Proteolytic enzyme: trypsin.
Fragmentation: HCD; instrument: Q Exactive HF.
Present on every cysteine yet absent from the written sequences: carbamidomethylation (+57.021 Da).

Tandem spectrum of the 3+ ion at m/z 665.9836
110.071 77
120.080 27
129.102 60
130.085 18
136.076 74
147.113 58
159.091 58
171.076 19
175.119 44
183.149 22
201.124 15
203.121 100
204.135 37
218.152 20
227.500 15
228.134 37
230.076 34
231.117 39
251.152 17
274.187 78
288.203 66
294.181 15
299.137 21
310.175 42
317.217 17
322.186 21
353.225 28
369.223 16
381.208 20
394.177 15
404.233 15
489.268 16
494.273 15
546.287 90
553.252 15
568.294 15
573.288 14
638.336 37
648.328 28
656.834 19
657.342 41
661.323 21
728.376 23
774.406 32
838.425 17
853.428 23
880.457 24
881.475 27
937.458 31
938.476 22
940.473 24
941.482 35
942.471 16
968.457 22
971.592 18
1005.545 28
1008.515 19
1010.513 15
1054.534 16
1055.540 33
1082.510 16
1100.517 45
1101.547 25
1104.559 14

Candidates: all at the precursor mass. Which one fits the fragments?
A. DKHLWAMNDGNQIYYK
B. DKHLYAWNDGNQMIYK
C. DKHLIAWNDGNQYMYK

Option B. Matched b and y ions per candidate: 3 for A, 8 for B and 3 for C.

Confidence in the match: firm
Peak annotations: y1 147.11; y2 310.18; y7 853.43; y8 968.46; y9 1082.51; b4 494.27; b5 657.34; b6 728.38; y1-H2O 129.10; y1-NH3 130.09; H immonium 110.07; Y immonium 136.08; W immonium 159.09